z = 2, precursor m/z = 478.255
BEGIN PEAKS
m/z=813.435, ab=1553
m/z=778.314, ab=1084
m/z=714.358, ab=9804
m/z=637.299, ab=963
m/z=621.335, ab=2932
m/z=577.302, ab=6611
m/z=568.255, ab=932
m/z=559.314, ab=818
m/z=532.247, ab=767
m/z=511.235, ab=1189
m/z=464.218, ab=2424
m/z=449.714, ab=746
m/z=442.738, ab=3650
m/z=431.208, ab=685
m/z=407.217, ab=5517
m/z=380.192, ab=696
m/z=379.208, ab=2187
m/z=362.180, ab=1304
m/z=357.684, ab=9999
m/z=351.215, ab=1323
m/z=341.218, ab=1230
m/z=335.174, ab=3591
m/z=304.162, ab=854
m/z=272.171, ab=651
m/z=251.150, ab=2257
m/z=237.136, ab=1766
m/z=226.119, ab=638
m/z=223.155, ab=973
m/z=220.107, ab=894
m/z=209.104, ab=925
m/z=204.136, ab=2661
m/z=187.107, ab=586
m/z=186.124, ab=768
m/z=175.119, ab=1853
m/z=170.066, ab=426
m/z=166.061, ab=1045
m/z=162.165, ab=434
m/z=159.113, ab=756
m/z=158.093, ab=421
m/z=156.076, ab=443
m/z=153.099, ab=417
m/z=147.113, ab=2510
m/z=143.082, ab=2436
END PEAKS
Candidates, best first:
1. AAVHLEMGK [99%]
Modifications: none | Formula: C41H70N12O12S | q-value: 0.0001
Annotated peaks: 143.082 -> b2 | 147.113 -> y1 | 186.124 -> y2-18 | 187.107 -> y2-17 | 204.136 -> y2 | 223.155 -> int HL-28 | 237.136 -> int VH | 251.150 -> int HL | 335.174 -> y3 | 351.215 -> a4 | 357.684 -> y6^2 | 362.180 -> int HLE-18 | 379.208 -> b4 | 380.192 -> int HLE | 407.217 -> y7^2 | 442.738 -> y8^2 | 464.218 -> y4 | 511.235 -> int HLEM | 577.302 -> y5 | 621.335 -> b6 | 714.358 -> y6 | 813.435 -> y7

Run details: The sample derives from Arabidopsis thaliana. Recorded for this sample: strain: PSB-D; material: cell suspension culture. The digestion used trypsin. What were the spectra measured on? Q Exactive.